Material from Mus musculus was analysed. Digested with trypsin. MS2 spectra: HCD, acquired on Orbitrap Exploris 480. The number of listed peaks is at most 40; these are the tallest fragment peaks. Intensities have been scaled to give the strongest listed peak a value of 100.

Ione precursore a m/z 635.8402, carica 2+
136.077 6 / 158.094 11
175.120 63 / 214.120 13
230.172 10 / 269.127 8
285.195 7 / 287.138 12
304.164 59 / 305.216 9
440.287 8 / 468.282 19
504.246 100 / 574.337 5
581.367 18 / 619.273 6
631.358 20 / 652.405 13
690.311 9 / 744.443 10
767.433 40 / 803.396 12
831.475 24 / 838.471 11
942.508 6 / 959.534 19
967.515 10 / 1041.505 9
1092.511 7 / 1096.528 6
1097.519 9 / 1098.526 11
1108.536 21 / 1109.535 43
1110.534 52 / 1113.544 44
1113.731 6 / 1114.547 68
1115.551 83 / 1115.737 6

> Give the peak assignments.
136.077,imm(Y)
158.094,y1-NH3
175.120,y1
287.138,y2-NH3
304.164,y2
305.216,cleaved tag
440.287,a1
468.282,b1
504.246,y4
581.367,b2
619.273,y5
652.405,b3
690.311,y6
767.433,b4
803.396,y7
838.471,b5
967.515,b6

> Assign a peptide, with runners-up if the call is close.
[TMTpro]-YLADAEER
Assignment confidence: almost certain, 99%

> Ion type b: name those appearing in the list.
b1, b2, b3, b4, b5 and b6.